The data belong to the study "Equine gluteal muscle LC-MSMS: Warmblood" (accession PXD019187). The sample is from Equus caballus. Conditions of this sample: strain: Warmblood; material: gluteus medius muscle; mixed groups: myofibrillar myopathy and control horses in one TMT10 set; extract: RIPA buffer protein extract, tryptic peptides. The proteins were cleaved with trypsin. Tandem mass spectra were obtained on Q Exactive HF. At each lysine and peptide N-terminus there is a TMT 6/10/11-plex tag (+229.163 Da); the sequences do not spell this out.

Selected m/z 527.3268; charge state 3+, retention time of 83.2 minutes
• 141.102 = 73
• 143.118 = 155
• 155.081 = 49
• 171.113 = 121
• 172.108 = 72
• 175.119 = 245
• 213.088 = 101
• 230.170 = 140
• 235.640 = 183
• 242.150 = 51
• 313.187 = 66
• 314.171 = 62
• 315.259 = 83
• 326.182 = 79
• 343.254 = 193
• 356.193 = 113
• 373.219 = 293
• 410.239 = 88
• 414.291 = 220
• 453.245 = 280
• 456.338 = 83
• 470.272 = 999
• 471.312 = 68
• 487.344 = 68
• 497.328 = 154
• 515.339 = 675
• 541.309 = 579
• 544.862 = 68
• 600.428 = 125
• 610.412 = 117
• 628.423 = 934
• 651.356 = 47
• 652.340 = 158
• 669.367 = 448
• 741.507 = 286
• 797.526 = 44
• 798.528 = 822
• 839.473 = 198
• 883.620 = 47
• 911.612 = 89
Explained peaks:
470.272 y4
628.423 b4
798.528 b6
515.339 b3
541.309 y5
669.367 y6
373.219 y3
741.507 b5
453.245 y4-NH3
175.119 y1
414.291 b2
839.473 y8
343.254 b1
235.640 y4^2+
652.340 y6-NH3
143.118 internal LG-CO
497.328 b3-H2O
230.170 whole tag
600.428 a4
171.113 internal LG
610.412 b4-H2O
356.193 y3-NH3
911.612 b7
410.239 internal LQAP
315.259 a1
326.182 y6-H2O^2+
487.344 a3
313.187 internal LQA
242.150 internal LQ
883.620 a7
651.356 y6-H2O
Top candidate: LATLLGLQAPPTR - confident, 99%
Modified residues: only the fixed ones; Mass error: -4.7 ppm; Matched intensity: 93%; Bond coverage: 11 of 12; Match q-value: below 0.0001; Neutral mass: 1578.959 Da; Order taken from the database: P11-T12